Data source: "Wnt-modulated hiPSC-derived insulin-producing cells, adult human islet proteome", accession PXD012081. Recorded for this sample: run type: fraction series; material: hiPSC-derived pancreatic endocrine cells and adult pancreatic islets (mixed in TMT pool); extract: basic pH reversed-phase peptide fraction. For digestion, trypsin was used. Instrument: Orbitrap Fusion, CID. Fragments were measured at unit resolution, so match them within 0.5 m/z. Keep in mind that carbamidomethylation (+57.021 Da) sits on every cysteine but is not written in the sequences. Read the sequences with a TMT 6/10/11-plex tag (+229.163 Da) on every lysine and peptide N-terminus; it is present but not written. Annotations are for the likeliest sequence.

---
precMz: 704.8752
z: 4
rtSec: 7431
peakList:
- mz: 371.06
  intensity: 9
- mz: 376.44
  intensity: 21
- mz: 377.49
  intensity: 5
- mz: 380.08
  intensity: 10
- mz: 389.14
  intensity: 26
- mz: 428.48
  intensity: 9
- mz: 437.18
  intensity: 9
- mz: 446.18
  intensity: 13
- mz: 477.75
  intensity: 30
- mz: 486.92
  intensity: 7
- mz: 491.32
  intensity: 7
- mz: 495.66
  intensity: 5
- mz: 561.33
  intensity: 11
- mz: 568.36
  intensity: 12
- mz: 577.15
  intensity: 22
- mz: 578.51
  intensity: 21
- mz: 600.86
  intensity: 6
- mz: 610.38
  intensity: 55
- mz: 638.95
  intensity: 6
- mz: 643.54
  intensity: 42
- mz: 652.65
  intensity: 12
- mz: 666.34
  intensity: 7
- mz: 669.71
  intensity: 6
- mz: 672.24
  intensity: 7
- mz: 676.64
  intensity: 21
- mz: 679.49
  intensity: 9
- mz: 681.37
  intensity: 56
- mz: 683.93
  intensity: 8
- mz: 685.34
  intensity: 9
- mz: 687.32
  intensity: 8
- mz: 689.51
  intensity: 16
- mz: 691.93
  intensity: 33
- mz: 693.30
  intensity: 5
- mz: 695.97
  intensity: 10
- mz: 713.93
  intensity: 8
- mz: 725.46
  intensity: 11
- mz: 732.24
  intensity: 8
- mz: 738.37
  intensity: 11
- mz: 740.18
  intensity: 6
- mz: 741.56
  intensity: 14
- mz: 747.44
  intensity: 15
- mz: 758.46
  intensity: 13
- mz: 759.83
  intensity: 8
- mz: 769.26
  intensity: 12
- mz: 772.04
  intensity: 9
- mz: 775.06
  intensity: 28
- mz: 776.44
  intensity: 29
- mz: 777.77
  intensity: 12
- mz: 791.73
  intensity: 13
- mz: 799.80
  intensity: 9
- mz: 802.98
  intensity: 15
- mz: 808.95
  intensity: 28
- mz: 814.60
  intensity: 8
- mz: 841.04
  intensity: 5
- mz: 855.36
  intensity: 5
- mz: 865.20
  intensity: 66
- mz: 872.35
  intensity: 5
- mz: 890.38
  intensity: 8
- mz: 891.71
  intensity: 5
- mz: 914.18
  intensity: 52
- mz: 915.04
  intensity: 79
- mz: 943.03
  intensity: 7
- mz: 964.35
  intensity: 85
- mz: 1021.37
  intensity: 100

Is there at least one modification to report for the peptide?
No modification to report.

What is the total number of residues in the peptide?
It has 20 residues.

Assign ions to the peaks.
376.44: y1; 578.51: y3; 679.49: y4; 495.66: y7++; 769.26: y11++; 643.54: b3; 791.73: b11++; 865.20: b12++; 610.38: b13+++; 964.35: b14++; 1021.37: b15++; 681.37: b15+++; 689.51: b10-H2O++; 377.49: y1 isotope

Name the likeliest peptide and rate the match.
{"YHINSVHAEDWFVVNPTTTK": "very strong"}

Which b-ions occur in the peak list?
b3, b11, b12, b13, b14 and b15.

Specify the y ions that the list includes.
y1, y3, y4, y7 and y11.

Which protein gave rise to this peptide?
Zinc finger protein 512 (ZNF512, Q96ME7), residues 457 to 476.